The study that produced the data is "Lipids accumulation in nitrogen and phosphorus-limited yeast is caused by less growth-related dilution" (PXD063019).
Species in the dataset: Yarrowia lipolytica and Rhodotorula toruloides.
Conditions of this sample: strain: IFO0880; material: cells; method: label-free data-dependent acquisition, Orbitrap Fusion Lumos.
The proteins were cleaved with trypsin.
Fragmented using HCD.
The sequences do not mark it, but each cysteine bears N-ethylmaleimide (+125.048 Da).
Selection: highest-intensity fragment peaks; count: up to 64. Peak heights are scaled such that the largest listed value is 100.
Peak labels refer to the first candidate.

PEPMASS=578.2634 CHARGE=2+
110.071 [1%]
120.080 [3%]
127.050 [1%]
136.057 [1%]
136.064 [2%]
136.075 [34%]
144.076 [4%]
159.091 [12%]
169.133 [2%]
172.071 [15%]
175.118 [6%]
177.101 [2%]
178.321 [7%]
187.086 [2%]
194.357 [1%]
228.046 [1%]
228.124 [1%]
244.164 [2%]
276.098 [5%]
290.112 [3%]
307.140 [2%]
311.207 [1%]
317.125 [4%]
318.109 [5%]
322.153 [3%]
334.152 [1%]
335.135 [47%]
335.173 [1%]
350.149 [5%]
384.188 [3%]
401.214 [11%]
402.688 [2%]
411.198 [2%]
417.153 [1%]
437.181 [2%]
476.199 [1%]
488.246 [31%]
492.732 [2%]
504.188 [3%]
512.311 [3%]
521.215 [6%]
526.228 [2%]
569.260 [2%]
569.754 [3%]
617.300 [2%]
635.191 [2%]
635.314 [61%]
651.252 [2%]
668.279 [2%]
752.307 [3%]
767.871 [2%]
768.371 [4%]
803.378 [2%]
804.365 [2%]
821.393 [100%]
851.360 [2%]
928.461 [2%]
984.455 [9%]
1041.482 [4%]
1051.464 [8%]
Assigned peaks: 175.118 y1 +R; 401.214 y3 +PE; 488.246 y4 +S; 635.314 y5 +F; 821.393 y6 +W; 411.198 y6^2+; 984.455 y7 +Y; 492.732 y7^2+; 1041.482 y8 +G; 172.071 b2 +NG; 335.135 b3 +Y; 521.215 b4 +W; 668.279 b5 +F; 384.188 y3-NH3; 617.300 y5-H2O; 803.378 y6-H2O; 804.365 y6-NH3; 402.688 y6-NH3^2+; 317.125 b3-H2O; 318.109 b3-NH3; 504.188 b4-NH3; 651.252 b5-NH3; 144.076 a2; 307.140 a3; 569.260 prec-H2O^2+; 569.754 prec-NH3^2+; 322.153 int. YW-CO; 334.152 int. WF; 350.149 int. YW; 120.080 imm. F; 136.075 imm. Y; 159.091 imm. W
Potential peptides:
- NGYWFSPER | secure
Molecular formula: C54H70N14O15
Error: -2.0 ppm
Share of listed intensity explained: 86%
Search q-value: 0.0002
Measured neutral mass: 1154.512 Da